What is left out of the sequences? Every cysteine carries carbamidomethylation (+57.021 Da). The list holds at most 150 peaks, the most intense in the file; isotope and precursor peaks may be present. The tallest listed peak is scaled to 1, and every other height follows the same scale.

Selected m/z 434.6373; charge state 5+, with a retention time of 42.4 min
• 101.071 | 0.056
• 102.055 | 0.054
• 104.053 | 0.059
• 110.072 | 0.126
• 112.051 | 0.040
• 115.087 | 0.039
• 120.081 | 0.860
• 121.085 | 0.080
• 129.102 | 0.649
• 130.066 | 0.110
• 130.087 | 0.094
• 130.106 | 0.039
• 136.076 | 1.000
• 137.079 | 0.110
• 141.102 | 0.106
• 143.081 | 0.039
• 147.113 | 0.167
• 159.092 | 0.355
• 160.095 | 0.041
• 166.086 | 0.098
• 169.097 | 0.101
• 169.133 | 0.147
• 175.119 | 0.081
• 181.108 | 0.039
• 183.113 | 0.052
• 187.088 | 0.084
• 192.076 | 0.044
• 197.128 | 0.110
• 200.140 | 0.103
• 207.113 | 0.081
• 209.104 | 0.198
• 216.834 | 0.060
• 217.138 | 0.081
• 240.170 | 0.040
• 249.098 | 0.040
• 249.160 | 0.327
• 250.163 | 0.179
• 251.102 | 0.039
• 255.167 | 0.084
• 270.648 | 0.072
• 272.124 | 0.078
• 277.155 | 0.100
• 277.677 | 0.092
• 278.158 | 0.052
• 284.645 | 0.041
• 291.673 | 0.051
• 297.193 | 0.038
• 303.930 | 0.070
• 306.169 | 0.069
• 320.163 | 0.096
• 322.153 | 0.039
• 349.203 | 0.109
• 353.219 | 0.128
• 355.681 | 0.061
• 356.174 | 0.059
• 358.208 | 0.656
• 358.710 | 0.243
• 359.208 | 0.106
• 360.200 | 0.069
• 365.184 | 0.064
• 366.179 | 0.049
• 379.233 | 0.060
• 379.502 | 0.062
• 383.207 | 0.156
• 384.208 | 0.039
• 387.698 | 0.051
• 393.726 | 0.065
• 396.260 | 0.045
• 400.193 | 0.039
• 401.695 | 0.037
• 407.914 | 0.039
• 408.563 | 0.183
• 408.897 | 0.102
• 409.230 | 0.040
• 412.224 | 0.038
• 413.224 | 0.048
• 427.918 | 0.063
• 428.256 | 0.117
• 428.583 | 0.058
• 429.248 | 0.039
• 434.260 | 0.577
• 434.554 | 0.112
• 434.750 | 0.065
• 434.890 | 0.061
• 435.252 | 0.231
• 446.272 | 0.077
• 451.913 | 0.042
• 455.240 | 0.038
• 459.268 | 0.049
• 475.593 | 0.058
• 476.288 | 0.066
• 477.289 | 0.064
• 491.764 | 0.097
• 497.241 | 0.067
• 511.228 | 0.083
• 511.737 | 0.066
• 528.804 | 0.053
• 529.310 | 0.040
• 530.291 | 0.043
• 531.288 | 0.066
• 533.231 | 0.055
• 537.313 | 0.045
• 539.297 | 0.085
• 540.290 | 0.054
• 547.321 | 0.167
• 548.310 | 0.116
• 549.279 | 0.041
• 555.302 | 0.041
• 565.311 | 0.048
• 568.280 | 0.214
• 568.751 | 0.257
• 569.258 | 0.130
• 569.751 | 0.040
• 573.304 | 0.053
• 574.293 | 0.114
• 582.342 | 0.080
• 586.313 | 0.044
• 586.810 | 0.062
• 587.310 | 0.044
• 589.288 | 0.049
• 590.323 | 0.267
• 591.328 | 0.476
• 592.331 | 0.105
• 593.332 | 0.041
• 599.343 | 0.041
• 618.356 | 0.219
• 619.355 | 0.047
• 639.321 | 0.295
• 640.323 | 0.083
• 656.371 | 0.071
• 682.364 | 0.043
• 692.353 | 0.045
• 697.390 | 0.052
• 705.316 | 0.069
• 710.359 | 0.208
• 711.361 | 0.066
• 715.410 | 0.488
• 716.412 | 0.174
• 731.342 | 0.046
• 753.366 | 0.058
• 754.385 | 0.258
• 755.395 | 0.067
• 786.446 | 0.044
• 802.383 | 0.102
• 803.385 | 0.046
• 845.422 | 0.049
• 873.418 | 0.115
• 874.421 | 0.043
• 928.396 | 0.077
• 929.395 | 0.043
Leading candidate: AKPVWYAGRDPAAAPATGNKK (prob. 0.99)
Molecular formula: C98H153N29O27; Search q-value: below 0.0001; Organism: Mus musculus; Precursor neutral mass: 2168.150 Da; Order taken from the database: A1-K2, G8-A12, G18-K20
Fragment matches:
Y immonium: 136.076
y7^2: 358.208
y1-H2O: 129.102
y7: 715.410
W immonium: 159.092
y7^2+i: 358.710
y6: 618.356
y7+i: 716.412
y1: 147.113
y5: 547.321
PVW internal: 383.207
Y immonium+i: 137.079
y7-H2O^2: 349.203
y7^2+2i: 359.208
b2: 200.140
y1-NH3: 130.087
b5: 582.342
y4: 446.272
y8^2: 393.726
b4-NH3: 379.233
y15^3: 475.593
y5^3: 183.113
b5^2: 291.673
b5-NH3: 565.311
y6+i: 619.355
b4: 396.260
y8: 786.446
y5-NH3: 530.291
y14^3: 451.913
W immonium+i: 160.095
y9^2: 429.248
PVW internal+i: 384.208
AGRD internal: 400.193
y1-H2O+i: 130.106
b3: 297.193

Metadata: The sample material stems from Mus musculus. The sample: genotype: wild type; health: healthy. Protease: trypsin. Fragment spectra were generated by HCD and measured on Q Exactive HF-X.